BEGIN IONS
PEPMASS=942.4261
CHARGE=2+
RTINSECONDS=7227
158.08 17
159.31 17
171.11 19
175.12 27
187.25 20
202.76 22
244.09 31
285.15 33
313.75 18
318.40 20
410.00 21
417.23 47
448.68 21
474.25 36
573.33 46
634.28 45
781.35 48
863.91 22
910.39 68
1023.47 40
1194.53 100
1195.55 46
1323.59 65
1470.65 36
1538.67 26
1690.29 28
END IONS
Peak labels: {"1194.53": "y11", "910.39": "y8", "781.35": "y7", "634.28": "y6", "1023.47": "y9", "1470.65": "y13", "285.15": "b3", "244.09": "internal-NE", "175.12": "y1", "171.11": "b2"}
Candidate peptides:
- GINEFEGNIEFGGEESR, high, 99%
Chemical formula: C80H118N22O31
Calculated mass: 1882.8333 Da
Precursor error: +2.3 ppm
Intensity explained: 49%
Cleavages seen: 9 of 16
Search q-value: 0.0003
Protein match: Membrane protein insertase YidC (yidC, O66561)
Order not fixed by the main ion series: G1-I2, F5-E6, G7-N8, G12-S16

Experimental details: Species of origin: Aquifex aeolicus. Recorded for this sample: strain: VF5; material: cells; medium: SME mineral medium with thiosulfate under H2/CO2; time: late exponential phase; extract: total protein extract (5% SDS), S-Trap digestion. The digestion used trypsin. Instrument: Q Exactive, HCD.